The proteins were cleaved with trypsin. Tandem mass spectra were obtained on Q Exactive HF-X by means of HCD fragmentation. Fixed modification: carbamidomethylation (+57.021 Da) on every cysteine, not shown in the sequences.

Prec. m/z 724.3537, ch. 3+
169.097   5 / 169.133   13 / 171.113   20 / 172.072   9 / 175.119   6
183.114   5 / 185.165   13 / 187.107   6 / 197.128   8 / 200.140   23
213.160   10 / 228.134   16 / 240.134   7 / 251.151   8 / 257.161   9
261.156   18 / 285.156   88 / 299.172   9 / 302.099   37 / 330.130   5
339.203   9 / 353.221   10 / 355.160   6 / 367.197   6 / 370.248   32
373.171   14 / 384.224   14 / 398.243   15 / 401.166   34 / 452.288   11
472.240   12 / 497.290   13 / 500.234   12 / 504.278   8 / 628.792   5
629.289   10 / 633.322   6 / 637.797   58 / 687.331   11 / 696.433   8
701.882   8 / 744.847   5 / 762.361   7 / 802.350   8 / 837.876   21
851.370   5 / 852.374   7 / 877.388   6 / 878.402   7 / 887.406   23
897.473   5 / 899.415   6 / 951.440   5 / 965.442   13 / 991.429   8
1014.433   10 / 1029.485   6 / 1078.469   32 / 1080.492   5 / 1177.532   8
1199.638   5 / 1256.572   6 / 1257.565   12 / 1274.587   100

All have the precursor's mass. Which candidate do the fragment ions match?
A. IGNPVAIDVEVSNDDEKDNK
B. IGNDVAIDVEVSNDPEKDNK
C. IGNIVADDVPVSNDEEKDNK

(C)

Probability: 0.99
Interpreted peaks: int VS-H2O (169.097), int VP-CO (169.133), b2+ (171.113), int GN (172.072), int IV-CO (185.165), int VS (187.107), int VP (197.128), int NI-CO (200.140), int IV (213.160), int NI (228.134), a3+ (257.161), y2+ (261.156), b3+ (285.156), int ADD (302.099), int DDV (330.130), a4+ (370.248), y6-NH3++ (373.171), int GNIV (384.224), b4+ (398.243), int VADD (401.166), y4+ (504.278), y11-H2O++ (628.792), y11-NH3++ (629.289), y5+ (633.322), y11++ (637.797), y12++ (687.331), y13++ (744.847), y6+ (762.361), y15++ (837.876), y7+ (877.388), y16-H2O++ (878.402), y16++ (887.406), b9+ (897.473), y8+ (991.429), y19++ (1029.485), y9+ (1078.469), y10+ (1177.532), y11-H2O+ (1256.572), y11-NH3+ (1257.565), y11+ (1274.587)